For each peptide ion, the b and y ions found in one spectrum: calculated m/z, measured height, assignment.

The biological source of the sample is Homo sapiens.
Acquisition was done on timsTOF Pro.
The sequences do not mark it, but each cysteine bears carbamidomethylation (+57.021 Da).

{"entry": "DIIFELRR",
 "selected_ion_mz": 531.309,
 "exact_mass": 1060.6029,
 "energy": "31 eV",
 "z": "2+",
 "msms": [[229.118,577,"b2"],[331.220,284,"y2"],[342.202,629,"b3"],[444.304,405,"y3"],[489.271,207,"b4"],[573.347,999,"y4"],[720.415,698,"y5"],[731.397,637,"b6"],[833.499,362,"y6"],[887.499,388,"b7"]]}

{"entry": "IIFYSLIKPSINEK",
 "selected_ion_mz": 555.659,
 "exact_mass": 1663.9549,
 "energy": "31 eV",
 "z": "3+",
 "msms": [[276.155,545,"y2"],[374.244,573,"b3"],[390.198,643,"y3"],[408.235,391,"y7^2+"],[464.777,335,"y8^2+"],[503.282,468,"y4"],[521.319,203,"y9^2+"],[564.835,384,"y10^2+"],[590.314,238,"y5"],[624.339,384,"b5"],[646.366,594,"y11^2+"],[687.367,999,"y6"],[719.901,803,"y12^2+"],[737.423,77,"b6"],[776.443,531,"y13^2+"],[815.462,370,"y7"],[850.507,70,"b7"],[928.546,419,"y8"],[1041.630,203,"y9"],[1128.662,98,"y10"]]}

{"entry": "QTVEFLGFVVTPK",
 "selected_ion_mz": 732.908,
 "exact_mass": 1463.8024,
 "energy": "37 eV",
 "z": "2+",
 "msms": [[230.114,494,"b2"],[244.166,580,"y2"],[329.182,298,"b3"],[345.213,515,"y3"],[444.282,282,"y4"],[458.225,358,"b4"],[543.350,61,"y5"],[605.293,222,"b5"],[690.419,484,"y6"],[718.377,227,"b6"],[747.440,999,"y7"],[860.524,585,"y8"],[922.467,50,"b8"],[1007.592,272,"y9"],[1120.604,247,"b10"],[1136.635,303,"y10"],[1235.703,61,"y11"]]}